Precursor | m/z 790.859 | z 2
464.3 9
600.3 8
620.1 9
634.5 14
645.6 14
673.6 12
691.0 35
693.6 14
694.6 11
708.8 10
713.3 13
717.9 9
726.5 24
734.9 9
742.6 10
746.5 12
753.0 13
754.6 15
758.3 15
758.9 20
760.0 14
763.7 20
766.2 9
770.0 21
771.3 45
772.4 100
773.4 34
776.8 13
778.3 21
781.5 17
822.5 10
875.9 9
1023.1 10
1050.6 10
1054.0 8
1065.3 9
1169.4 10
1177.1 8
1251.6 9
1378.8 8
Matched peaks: 464.3 (y4) | 693.6 (y6 +TQ) | 822.5 (y7 +E) | 1251.6 (y11) | 691.0 (y12²⁺ +E)
First choice: TVEGEDQETQLM[+15.9949]GK [0.90]
PTMs: oxidation on M12 | Calculated mass: 1579.7036 Da | Backbone bonds with an ion: 5 of 13 | Taxon: Ceratopteris richardii | Residues whose order the peaks leave open: T1-V2, G4-Q7, T9-Q10, L11-K14

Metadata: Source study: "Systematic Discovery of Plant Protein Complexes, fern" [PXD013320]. The biological source of the sample is Ceratopteris richardii. Frozen fronds powdered, extracted in Tris/NaCl/NP40 buffer, fractionated by SEC (BioSep SEC-s4000), SP3 bead digestion with trypsin, C18 desalting, Orbitrap Fusion data-dependent CID, 75 min gradient. Digestion: trypsin. Measurements were performed with Orbitrap Fusion as the instrument. MS2 resolution: low (0.5 m/z tolerance).